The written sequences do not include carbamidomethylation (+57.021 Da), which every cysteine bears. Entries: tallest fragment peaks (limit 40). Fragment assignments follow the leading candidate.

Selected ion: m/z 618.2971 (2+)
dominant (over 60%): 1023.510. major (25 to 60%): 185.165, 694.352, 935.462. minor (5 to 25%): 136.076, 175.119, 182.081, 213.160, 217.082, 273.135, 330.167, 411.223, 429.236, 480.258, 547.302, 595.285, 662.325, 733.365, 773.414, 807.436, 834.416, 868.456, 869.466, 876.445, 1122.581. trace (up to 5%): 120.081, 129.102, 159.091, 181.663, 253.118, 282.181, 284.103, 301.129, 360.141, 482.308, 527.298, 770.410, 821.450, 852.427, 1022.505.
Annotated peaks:
175.119	y1 +R
547.302	y5
662.325	y6 +D
733.365	y7 +A
834.416	y8 +T
935.462	y9 +T
301.129	b2 +NW
284.103	b2-17
273.135	a2
159.091	immonium W
Candidates, best first: {"NWTTADLAGMR": "99%"}
PTMs: none; Error: +2.6 ppm; Share of listed intensity explained: 20%; Bond coverage: 6 of 10; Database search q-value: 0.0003; Protein: ATP phosphoribosyltransferase (hisG, P9WMN1); Taxon: Mycobacterium tuberculosis; Measured neutral mass: 1234.580 Da; Order not shown by the fragments: N1-W2, L7-M10
Probable co-eluting peptide: LVSEIVDAYAR (2+, m/z 618.34): b2 213.160, b4 429.236, y4 480.258, y5 595.285, y6 694.352, y7 807.436, y9 1023.510, y10 1122.581

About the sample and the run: The sample is from Mycobacterium tuberculosis H37Rv. Proteolysis: trypsin. The mass spectrometer used for acquisition was Orbitrap Eclipse.